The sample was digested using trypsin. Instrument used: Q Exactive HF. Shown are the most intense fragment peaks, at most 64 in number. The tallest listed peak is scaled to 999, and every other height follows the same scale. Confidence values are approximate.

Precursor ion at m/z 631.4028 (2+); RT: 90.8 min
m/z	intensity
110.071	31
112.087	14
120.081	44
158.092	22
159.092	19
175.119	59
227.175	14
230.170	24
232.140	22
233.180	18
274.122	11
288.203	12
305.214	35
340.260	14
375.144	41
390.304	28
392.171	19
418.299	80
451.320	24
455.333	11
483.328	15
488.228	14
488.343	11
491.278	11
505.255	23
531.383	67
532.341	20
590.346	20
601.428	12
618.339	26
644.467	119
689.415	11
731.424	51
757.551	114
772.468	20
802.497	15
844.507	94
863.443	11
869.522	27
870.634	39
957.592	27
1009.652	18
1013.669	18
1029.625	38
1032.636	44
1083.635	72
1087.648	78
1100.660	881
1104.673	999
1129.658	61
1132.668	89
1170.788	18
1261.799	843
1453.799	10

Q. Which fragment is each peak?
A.
1261.799,p
644.467,b3
757.551,b4
844.507,y7
418.299,b1
531.383,b2
175.119,y1
731.424,y6
375.144,y3-17
870.634,b5
305.214,cleaved tag
390.304,a1
618.339,y5
505.255,y4
158.092,y1-17
232.140,y2
392.171,y3
112.087,immonium R-17
488.228,y4-17

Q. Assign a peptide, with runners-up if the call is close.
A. [TMTpro]-LILLLC[Carbamidomethyl]GR
How sure: 0.99